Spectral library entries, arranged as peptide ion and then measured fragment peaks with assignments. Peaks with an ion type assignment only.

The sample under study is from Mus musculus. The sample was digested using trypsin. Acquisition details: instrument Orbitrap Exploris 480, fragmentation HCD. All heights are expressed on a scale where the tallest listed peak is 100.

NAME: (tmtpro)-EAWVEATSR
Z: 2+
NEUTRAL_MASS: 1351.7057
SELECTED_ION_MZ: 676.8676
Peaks
158.093;21 <y1-NH3>
159.093;8 <imm(W)>
175.120;100 <y1>
245.126;26 <y2-NH3>
262.153;17 <y2>
305.216;24 <tag ion>
346.175;20 <y3-NH3>
406.265;11 <a1>
416.228;10 <y4-H2O>
434.239;90 <y4>
434.260;31 <b1>
477.301;8 <a2>
486.238;10 <internal-AWVE>
505.297;55 <b2>
563.283;13 <y5>
662.351;20 <y6>
663.383;14 <a3>
691.378;87 <b3>
790.448;50 <b4>
848.432;20 <y7>
919.468;62 <y8>
990.530;21 <b6>
Probability: 0.99

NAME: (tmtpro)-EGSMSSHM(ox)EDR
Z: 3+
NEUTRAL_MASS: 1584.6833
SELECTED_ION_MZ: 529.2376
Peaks
158.093;8 <y1-NH3>
175.120;77 <y1>
225.099;11 <internal-SH>
273.121;8 <y2-NH3>
290.147;33 <y2>
305.215;7 <tag ion>
320.147;33 <y5-CH4SO++>
352.146;8 <y5++>
401.180;7 <y3-H2O>
419.190;26 <y3>
434.259;20 <b1>
491.280;28 <b2>
502.228;78 <y4-CH4SO>
507.905;17 <parent-CH4SO+++>
550.318;24 <a3>
560.303;22 <b3-H2O>
566.226;15 <y4>
578.313;100 <b3>
639.287;44 <y5-CH4SO>
681.359;11 <a4>
703.286;8 <y5>
709.354;33 <b4>
726.319;36 <y6-CH4SO>
778.375;14 <b5-H2O>
790.318;6 <y6>
796.386;22 <b5>
813.352;47 <y7-CH4SO>
855.423;12 <a6>
865.408;19 <b6-H2O>
877.350;7 <y7>
883.419;19 <b6>
944.393;11 <y8-CH4SO>
1031.425;7 <y9-CH4SO>
1088.447;26 <y10-CH4SO>
Probability: 0.99

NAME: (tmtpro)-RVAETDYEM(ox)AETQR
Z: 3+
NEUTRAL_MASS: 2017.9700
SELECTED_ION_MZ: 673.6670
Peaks
136.076;28 <imm(Y)>
158.093;7 <y1-NH3>
175.120;37 <y1>
305.216;15 <tag ion>
380.737;9 <b4++>
387.200;7 <y3-NH3>
404.227;26 <y3>
488.775;64 <b6++>
533.271;6 <y4>
543.361;9 <b2-NH3>
570.307;7 <b7++>
604.306;14 <y5>
614.396;11 <b3-NH3>
634.828;21 <b8++>
652.333;100 <parent-CH4SO+++>
687.343;22 <y6-CH4SO>
708.346;10 <b9++>
816.388;13 <y7-CH4SO>
959.513;11 <b6-NH3>
979.449;31 <y8-CH4SO>
1094.480;7 <y9-CH4SO>
1195.530;6 <y10-CH4SO>
Probability: 0.99

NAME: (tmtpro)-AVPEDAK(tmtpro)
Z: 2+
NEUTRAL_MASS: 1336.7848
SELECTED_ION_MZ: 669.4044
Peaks
227.104;2 <internal-PE>
305.216;16 <tag ion>
342.132;6 <internal-PED>
348.259;17 <a1>
376.254;91 <b1>
413.169;3 <internal-PEDA>
447.328;19 <a2>
451.323;19 <y1>
475.323;81 <b2>
522.361;38 <y2>
637.388;14 <y3>
673.428;1 <a4>
701.422;6 <b4>
766.433;6 <y4>
816.448;21 <b5>
845.475;4 <y5-H2O>
863.485;100 <y5>
887.485;5 <b6>
962.555;13 <y6>
Probability: 0.99

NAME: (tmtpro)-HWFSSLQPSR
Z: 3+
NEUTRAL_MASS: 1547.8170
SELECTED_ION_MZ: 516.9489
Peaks
120.081;17 <imm(F)>
157.098;1 <internal-PS-CO>
158.093;2 <y1-NH3>
159.092;100 <imm(W)>
175.120;10 <y1>
185.093;1 <internal-PS>
221.641;8 <b1++>
235.109;1 <internal-FS>
242.151;2 <internal-LQ>
245.126;3 <y2-NH3>
262.152;1 <y2>
305.215;7 <tag ion>
314.681;13 <b2++>
341.194;2 <y3-H2O>
342.178;15 <y3-NH3>
359.205;18 <y3>
388.216;4 <b3++>
414.280;20 <a1>
422.726;3 <b4-H2O++>
431.732;3 <b4++>
442.275;76 <b1>
466.244;2 <b5-H2O++>
469.253;3 <y4-H2O>
470.237;5 <y4-NH3>
487.265;7 <y4>
600.347;10 <y5>
628.355;7 <b2>
687.381;12 <y6>
756.402;3 <y7-H2O>
774.413;41 <y7>
903.471;2 <y8-H2O>
921.482;20 <y8>
1107.561;5 <y9>
Probability: 0.99

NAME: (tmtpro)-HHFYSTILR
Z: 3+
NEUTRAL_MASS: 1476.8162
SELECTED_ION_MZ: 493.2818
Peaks
120.081;35 <imm(F)>
136.076;11 <imm(Y)>
158.093;6 <y1-NH3>
175.120;29 <y1>
215.140;2 <internal-TI>
257.141;12 <internal-HF-CO>
271.178;11 <y2-NH3>
283.146;7 <internal-FY-CO>
284.161;5 <internal-STI-H2O>
285.136;7 <internal-HF>
288.204;3 <y2>
290.171;25 <b2++>
302.173;3 <internal-STI>
305.215;11 <tag ion>
311.140;4 <internal-FY>
334.141;8 <internal-YST-H2O>
352.151;2 <internal-YST>
363.706;5 <b3++>
384.262;3 <y3-NH3>
401.289;3 <y3>
414.280;38 <a1>
442.275;100 <b1>
445.237;3 <b4++>
479.749;2 <b5-H2O++>
502.337;6 <y4>
518.785;3 <y8++>
551.340;5 <a2>
579.335;14 <b2>
589.369;30 <y5>
734.423;4 <y6-H2O>
752.433;55 <y6>
881.493;4 <y7-H2O>
899.502;45 <y7>
1036.561;12 <y8>
Probability: 0.99